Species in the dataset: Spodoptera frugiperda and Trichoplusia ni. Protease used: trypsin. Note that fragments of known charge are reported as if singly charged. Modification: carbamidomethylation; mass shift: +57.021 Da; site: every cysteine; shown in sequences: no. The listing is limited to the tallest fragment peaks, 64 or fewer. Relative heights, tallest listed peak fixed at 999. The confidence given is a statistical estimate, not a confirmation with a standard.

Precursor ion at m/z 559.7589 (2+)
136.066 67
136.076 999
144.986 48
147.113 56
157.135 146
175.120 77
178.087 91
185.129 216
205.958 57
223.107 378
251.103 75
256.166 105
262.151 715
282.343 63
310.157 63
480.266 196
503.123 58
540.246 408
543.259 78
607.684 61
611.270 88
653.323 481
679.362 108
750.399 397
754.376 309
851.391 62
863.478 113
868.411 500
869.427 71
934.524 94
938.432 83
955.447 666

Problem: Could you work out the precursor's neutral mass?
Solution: With 1.00728 as the proton mass, (m/z − 1.00728) × 2 = 1117.503 Da.

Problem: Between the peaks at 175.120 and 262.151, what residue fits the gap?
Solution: The difference is 87.031, which corresponds to serine (S), residue mass 87.032.

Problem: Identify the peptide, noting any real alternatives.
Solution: YSNTLYDSR [high, 99%]

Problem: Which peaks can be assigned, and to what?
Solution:
- 136.076: imm(Y)
- 262.151: y2
- 955.447: y8
- 868.411: y7
- 653.323: y5
- 540.246: y4
- 223.107: a2
- 754.376: y6
- 938.432: y8-NH3
- 175.120: y1
- 251.103: b2
- 851.391: y7-NH3

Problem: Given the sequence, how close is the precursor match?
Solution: The calculated m/z equals 559.7593; accordingly, the error equals -0.7 ppm.

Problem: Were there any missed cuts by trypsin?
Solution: None.